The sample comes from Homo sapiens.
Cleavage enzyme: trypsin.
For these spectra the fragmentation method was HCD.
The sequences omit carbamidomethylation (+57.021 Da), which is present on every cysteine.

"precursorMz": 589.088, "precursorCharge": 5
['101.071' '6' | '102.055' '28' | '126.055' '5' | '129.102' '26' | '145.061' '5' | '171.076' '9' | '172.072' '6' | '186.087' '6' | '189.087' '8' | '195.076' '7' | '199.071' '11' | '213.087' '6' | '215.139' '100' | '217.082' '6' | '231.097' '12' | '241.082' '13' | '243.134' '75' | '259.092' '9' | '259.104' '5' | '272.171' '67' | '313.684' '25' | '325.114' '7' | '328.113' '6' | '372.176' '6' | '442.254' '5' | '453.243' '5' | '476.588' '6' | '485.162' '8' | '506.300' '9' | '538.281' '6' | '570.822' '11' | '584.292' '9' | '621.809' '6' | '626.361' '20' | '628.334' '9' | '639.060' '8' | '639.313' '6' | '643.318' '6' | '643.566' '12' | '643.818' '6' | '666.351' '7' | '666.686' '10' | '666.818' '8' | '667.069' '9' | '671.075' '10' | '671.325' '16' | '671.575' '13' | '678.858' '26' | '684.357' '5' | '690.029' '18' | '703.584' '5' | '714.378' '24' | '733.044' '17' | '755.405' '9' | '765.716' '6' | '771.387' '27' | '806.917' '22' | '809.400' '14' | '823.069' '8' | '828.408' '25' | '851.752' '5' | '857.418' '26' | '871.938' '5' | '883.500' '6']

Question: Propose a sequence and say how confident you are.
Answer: {"IEESGNDEARVEGQATDEKKEPKEPR": "confident"}

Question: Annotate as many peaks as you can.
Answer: 272.171 y2+ +PR, 626.361 y5+ +PKE, 313.684 y5++, 755.405 y6+ +E, 883.500 y7+ +K, 442.254 y7++, 506.300 y8++ +K, 570.822 y9++ +E, 628.334 y10++ +D, 678.858 y11++ +T, 714.378 y12++ +A, 476.588 y12+++, 806.917 y14++ +GQ, 538.281 y14+++, 666.351 y17+++ +RVE, 690.029 y18+++ +A, 733.044 y19+++ +E, 771.387 y20+++ +D, 809.400 y21+++ +N, 828.408 y22+++ +G, 857.418 y23+++ +S, 243.134 b2+ +IE, 372.176 b3+ +E, 215.139 a2+, 145.061 int SG, 172.072 int GN, 186.087 int GQ, 189.087 int ES-CO, 199.071 int ES-H2O, 217.082 int ES, 231.097 int EE-CO, 241.082 int EE-H2O, 259.092 int EE, 259.104 int SGN, 101.071 Q immonium, 102.055 E immonium, 666.686 y17+++ isotope

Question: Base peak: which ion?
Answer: The ion a2+ gives the peak at m/z 215.139; it corresponds to the first 2 residues (IE), charge 1+, minus CO.

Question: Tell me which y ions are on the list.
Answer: y2, y5, y6, y7, y8, y9, y10, y11, y12, y14, y17, y18, y19, y20, y21, y22 and y23.

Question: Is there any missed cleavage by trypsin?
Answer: Missed sites: 4, after R10, K19, K20 and K23.

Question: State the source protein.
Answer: SWI/SNF complex subunit SMARCC2 (SMARCC2, Q8TAQ2), residues 751 to 776.